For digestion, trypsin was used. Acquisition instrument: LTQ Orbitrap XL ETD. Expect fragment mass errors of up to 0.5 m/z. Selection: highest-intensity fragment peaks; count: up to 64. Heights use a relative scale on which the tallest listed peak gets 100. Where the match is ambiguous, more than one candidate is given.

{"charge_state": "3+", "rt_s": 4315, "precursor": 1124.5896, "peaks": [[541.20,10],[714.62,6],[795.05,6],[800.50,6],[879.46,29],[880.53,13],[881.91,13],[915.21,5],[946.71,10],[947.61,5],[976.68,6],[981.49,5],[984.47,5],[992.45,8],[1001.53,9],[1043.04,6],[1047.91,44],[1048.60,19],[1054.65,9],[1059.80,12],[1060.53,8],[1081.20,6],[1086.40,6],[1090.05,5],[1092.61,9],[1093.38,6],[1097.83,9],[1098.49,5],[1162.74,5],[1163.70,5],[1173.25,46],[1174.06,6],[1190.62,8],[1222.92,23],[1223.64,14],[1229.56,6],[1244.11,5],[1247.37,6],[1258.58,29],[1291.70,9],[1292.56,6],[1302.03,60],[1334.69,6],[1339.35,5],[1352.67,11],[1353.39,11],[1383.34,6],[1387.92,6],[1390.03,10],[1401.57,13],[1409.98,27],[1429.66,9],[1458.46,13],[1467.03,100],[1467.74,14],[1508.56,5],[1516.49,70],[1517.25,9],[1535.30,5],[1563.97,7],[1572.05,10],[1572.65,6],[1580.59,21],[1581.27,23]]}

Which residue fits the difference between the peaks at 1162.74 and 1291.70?
Between the peaks lies a gap of 128.96, matching glutamate (E), for which the residue mass is 129.04.

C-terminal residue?
R, arginine.

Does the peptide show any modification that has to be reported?
No, none.

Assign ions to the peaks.
879.46 is y7, 992.45 is y8 +I, 1162.74 is y10 +GI, 1291.70 is y11 +E, 800.50 is y14^2 +GNH, 881.91 is y15^2 +Y, 946.71 is y16^2 +E, 1059.80 is y18^2 +LL, 1173.25 is y20^2 +VQ, 1222.92 is y21^2 +V, 1258.58 is y22^2 +A, 1302.03 is y23^2 +S, 1352.67 is y24^2 +T, 1409.98 is y25^2 +D, 1467.03 is y26^2 +N, 1516.49 is y27^2 +V, 1580.59 is y28^2 +Q, 1190.62 is b22^2, 1247.37 is b23^2 +I, 880.53 is y7 13C, 1292.56 is y11 13C

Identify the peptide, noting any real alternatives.
VIQVNDTSAVVQLLEYGNHEGIIPYTEITR
Est. probability: 0.99

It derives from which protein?
Elongation initiation factor 2 alpha subunit (TCDM_00323, V5BSN3), residues 142 to 171.

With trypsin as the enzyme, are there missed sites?
Zero missed sites.

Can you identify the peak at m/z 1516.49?
m/z 1516.49 is y27^2: the last 27 residues (VNDTSAVVQLLEYGNHEGIIPYTEITR), charge 2+.